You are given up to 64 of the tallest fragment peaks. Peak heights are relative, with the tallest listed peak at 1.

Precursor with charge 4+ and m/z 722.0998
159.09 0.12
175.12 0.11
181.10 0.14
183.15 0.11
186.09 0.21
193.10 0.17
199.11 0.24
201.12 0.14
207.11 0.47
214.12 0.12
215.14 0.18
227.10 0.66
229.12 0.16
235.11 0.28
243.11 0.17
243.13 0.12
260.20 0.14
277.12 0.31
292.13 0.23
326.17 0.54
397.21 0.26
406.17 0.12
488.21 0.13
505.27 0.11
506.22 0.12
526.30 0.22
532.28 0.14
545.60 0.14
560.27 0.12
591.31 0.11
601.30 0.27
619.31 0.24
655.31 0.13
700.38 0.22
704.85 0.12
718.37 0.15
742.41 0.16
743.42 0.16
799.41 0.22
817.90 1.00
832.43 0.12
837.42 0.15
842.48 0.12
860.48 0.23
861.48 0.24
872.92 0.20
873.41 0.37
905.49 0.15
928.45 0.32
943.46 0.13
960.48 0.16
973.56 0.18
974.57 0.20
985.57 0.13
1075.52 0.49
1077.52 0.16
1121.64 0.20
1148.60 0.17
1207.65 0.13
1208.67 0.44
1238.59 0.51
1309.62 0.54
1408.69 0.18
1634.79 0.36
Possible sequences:
  AGFETLVNAGYQPEVAYFEC[Carbamidomethyl]LHELK [99%]
Modifications: carbamidomethylation on C20
Formula: C132H193N31O40S
Precursor mass error: -1.4 ppm
Bonds covered: 14 of 24
From protein: Ketol-acid reductoisomerase (NADP(+)) (ilvC, O67289)
Location: 209-233
Taxon: Aquifex aeolicus
Assignments:
817.90 y13^2+
227.10 internal-PE
326.17 internal-PEV
1309.62 y10
1238.59 y9
1075.52 y8
207.11 internal-AY-CO
873.41 y14-NH3^2+
1634.79 y13
928.45 y7
277.12 internal-FE
235.11 internal-AY
601.30 b6-H2O
397.21 internal-PEVA
619.31 b6
199.11 internal-PE-CO
292.13 internal-YQ
799.41 y6
526.30 y4
186.09 internal-NA
872.92 y14-H2O^2+
1408.69 y11
215.14 internal-TL
243.11 internal-NAG
229.12 internal-EV
960.48 b10
718.37 b7
260.20 y2
545.60 y13^3+
201.12 internal-EV-CO
488.21 b5-H2O
943.46 b10-NH3
655.31 y10^2+
704.85 y11^2+
832.43 b8
560.27 internal-PEVAY
243.13 internal-EL
406.17 internal-NAGY
214.12 internal-VN
506.22 b5
591.31 a6

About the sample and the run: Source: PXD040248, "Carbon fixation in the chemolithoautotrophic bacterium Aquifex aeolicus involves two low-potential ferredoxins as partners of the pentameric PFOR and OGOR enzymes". The sample is from Aquifex aeolicus. Sample conditions: strain: VF5; material: cells; medium: SME mineral medium with thiosulfate under H2/CO2; time: late exponential phase; extract: total protein extract (5% SDS), S-Trap digestion. Digestion enzyme: trypsin. Spectra from Q Exactive, fragmentation method HCD.